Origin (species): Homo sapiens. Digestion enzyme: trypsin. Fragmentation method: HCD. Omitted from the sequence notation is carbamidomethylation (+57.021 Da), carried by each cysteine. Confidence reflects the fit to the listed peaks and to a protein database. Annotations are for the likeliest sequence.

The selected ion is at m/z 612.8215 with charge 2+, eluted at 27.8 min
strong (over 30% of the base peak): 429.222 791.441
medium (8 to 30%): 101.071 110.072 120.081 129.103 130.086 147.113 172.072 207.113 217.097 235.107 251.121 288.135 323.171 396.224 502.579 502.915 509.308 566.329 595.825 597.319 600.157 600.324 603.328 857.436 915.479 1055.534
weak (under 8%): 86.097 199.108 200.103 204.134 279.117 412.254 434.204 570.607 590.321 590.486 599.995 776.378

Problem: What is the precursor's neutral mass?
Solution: 1223.628 Da, where the mass equals 2 times (m/z − 1.00728).

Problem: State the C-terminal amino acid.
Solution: That is lysine (K).

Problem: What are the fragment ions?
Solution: imm(Q) (101.07) | imm(F) (120.08) | y1-H2O+ (129.10) | y1-NH3+ (130.09) | y1+ (147.11) | int(AQ) (200.10) | a2+ (207.11) | b2-H2O+ (217.10) | b2+ (235.11) | b3-H2O+ (288.14) | y8++ (396.22) | y4+ (412.25) | b4+ (434.20) | y5+ (509.31) | y6+ (566.33) | y8+ (791.44)

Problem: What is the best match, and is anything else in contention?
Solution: FSAQPQGPPPAK (0.99)

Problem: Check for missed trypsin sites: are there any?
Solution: There are none.

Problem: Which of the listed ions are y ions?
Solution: y1, y4, y5, y6 and y8.

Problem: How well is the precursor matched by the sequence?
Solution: The expected m/z is 612.8222, making the error -1.2 ppm.